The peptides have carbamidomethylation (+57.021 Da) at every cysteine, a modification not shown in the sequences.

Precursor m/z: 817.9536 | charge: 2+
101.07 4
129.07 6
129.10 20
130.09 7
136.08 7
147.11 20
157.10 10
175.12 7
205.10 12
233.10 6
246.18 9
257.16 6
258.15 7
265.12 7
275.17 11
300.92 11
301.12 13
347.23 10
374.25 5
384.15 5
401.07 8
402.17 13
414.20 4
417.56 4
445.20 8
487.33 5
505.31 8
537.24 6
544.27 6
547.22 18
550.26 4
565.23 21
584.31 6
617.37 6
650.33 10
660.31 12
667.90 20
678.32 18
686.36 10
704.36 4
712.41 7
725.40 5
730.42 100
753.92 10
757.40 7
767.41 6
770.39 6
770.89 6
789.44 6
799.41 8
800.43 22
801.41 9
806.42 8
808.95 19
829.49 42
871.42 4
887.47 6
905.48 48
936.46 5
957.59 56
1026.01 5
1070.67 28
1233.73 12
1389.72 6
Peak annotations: y1 at 147.11, y2 at 246.18, y3 at 347.23, y5 at 505.31, y7 at 730.42, y8 at 829.49, y9 at 957.59, y10 at 1070.67, y11 at 1233.73, y11++ at 617.37, y12++ at 667.90, y13++ at 725.40, y14++ at 753.92, y15++ at 789.44, b2 at 129.07, b4 at 301.12, b5 at 402.17, b6 at 565.23, b7 at 678.32, b8 at 806.42, b9 at 905.48, b14 at 1389.72, y1-H2O at 129.10, y1-NH3 at 130.09, y7-H2O at 712.41, b5-H2O at 384.15, b6-H2O at 547.22, b7-H2O at 660.31, b9-H2O at 887.47, b14-H2O++ at 686.36, a2 at 101.07, a6 at 537.24, precursor-H2O++ at 808.95, int TY at 265.12, int PQGTTV at 584.31, imm. Y at 136.08
Call: GAGDTYIKVPQGTTVK - firm, 99%
Explained intensity: 74%
Protein match: GTPase Obg (obgE, A0A2R7ZZN9)
Taxon: Carnobacterium divergens
Residues the ladder does not order: P10-Q11, G12-T13

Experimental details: Conditions of this sample: material: bacterial cells; medium: meat simulation medium; time: exponential growth phase. enzyme=trypsin. The mass spectrometer used was Q Exactive HF-X, with HCD as the fragmentation method.